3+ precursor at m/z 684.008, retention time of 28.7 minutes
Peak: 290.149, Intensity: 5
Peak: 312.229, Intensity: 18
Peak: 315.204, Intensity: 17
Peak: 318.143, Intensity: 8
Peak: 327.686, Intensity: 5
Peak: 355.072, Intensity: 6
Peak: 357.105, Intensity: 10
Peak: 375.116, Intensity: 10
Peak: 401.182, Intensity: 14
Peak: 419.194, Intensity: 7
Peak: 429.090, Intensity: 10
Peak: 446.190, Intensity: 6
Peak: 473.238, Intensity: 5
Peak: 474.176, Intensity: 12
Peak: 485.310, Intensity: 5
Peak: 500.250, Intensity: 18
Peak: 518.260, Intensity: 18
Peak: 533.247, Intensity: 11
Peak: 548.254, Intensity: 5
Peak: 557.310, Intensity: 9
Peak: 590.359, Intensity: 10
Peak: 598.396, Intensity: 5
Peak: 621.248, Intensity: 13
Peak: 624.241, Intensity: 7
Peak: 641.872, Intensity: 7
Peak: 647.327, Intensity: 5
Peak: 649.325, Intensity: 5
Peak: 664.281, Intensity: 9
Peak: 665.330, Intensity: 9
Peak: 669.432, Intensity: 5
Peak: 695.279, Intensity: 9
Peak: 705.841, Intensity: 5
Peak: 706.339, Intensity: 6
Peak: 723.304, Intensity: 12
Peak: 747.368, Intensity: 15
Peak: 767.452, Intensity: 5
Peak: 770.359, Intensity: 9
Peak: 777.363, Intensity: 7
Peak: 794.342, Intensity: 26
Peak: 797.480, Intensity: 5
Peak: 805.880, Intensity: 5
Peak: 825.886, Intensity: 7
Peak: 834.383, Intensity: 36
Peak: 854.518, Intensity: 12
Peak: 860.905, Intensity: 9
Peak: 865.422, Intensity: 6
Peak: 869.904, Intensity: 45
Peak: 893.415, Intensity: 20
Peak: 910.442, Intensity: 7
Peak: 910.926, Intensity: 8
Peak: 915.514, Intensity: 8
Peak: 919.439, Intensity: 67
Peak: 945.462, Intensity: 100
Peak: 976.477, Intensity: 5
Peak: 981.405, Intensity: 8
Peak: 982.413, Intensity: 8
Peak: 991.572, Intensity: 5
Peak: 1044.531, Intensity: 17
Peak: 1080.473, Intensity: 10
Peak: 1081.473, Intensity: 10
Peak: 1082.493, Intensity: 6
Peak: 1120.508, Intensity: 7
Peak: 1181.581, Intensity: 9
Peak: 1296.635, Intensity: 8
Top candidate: VIVAGAENN[+0.9840]HVPALMGWDR - 55%; else VIVAGAEN[+0.9840]NHVPALMGWDR - 40%
Source protein: LarA-like N-terminal domain-containing protein (MXAN_1529, Q1DC42)
Position in protein: 483-501
Identified fragments for the first candidate:
y2	290.149
y4	533.247
y5	664.281
y6	777.363
y8	945.462
y8++	473.238
y9	1044.531
y10	1181.581
y11	1296.635
y12++	705.841
y13++	770.359
y14++	805.880
y15++	834.383
y16++	869.904
y17++	919.439
b3	312.229
y15-NH3++	825.886
y16-H2O++	860.905
y17-H2O++	910.442
y17-NH3++	910.926
y12++ iso1	706.339

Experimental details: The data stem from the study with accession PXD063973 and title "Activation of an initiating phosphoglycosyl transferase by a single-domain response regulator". The origin of the sample is Myxococcus xanthus DK 1622. The sample: strain: DK1622 background; material: cells. The protein sample was treated with trypsin for digestion. Setup: Orbitrap Exploris 480, HCD.